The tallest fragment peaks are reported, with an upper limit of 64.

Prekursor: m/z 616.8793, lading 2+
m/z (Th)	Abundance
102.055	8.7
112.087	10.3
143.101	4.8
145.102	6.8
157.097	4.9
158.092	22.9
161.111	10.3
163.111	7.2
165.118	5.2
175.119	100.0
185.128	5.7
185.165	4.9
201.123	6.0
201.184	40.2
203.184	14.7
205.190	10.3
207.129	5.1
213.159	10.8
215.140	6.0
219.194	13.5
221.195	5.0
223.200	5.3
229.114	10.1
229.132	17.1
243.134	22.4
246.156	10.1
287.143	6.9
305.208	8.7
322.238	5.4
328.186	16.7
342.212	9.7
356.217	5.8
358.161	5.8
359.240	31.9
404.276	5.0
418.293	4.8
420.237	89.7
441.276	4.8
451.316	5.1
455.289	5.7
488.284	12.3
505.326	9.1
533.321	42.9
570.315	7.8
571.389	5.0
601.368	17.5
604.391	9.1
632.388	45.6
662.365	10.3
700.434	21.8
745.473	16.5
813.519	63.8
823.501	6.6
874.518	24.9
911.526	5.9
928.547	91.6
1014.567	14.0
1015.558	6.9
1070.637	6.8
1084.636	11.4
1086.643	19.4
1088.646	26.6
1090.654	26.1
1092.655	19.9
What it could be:
1) (+304.21)-DLVLELAR (confidence 99%)
PTMs: an iTRAQ 8-plex tag on the N-terminus | Molecular formula: C48[13C]7H97N14[15N]O16 | Theoretical neutral mass: 1231.7443 Da | Precursor mass error: -0.2 ppm | Share of listed intensity explained: 57% | Backbone bonds with an ion: 7 of 7 | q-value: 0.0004 | From protein: phosphoribosylaminoimidazolesuccinocarboxamide synthase (PHATRDRAFT_56630, B7FS23) | Residues: 521-528 | Residues whose order the peaks leave open: none
Interpreted peaks: 175.119 y1, 420.237 b1, 813.519 y7, 632.388 b3, 533.321 b2, 359.240 y3, 874.518 b5, 158.092 y1-NH3, 243.134 internal LE, 700.434 y6, 601.368 y5, 229.132 y2-NH3, 745.473 b4, 488.284 y4, 213.159 internal LV, 112.087 imm. R-NH3, 246.156 y2, 342.212 y3-NH3, 604.391 a3, 505.326 a2, 102.055 imm. E, 215.140 internal LE-CO, 356.217 internal LEL, 185.128 internal LA, 455.289 internal LVLE, 185.165 internal LV-CO

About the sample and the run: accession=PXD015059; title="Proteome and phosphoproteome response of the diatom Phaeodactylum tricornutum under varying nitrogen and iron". Species of origin: Phaeodactylum tricornutum. Sample conditions: material: cells. Proteins were proteolysed with trypsin. The mass spectrometer used for acquisition was LTQ Orbitrap Velos.